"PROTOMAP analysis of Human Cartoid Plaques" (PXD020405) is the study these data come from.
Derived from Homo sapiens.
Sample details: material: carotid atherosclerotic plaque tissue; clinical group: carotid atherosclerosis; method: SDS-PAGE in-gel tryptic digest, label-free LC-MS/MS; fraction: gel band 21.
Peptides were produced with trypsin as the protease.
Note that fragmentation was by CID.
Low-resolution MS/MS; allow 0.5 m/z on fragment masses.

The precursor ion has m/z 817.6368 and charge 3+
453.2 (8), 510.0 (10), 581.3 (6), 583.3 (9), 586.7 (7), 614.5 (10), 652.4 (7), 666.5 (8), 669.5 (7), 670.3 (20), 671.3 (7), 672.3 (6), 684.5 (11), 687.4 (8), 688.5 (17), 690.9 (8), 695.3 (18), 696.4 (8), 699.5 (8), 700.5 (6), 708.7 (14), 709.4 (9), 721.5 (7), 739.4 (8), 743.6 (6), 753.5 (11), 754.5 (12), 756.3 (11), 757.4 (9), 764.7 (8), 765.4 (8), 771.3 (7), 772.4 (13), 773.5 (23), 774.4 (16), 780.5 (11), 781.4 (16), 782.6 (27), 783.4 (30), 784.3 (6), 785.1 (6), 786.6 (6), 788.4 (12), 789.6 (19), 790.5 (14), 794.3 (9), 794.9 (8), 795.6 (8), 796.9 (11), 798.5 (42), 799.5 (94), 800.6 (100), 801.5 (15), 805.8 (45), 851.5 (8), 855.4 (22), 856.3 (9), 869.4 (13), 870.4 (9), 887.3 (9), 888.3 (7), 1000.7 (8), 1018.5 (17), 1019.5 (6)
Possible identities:
1. [Gln->pyro-Glu]-QHM[Oxidation]DSDSSPSSSSTYC[Carbamidomethyl]NQM[Oxidation]MR	0.50
2. [Gln->pyro-Glu]-QHM[Oxidation]DSDSSPSSSSTYC[Carbamidomethyl]NQMM[Oxidation]R	0.45
Protein's organism: Homo sapiens
Observed mass: 2449.889 Da
Interpreted peaks, taking the likeliest candidate: {"800.6": "b7+", "798.5": "b15++", "855.4": "y6+", "695.3": "y5+ or b6-H2O+", "1018.5": "y7+", "801.5": "b7+ 13C", "856.3": "y6+ 13C", "887.3": "b8+", "453.2": "y3+", "690.9": "y11++", "1019.5": "y7+ 13C"}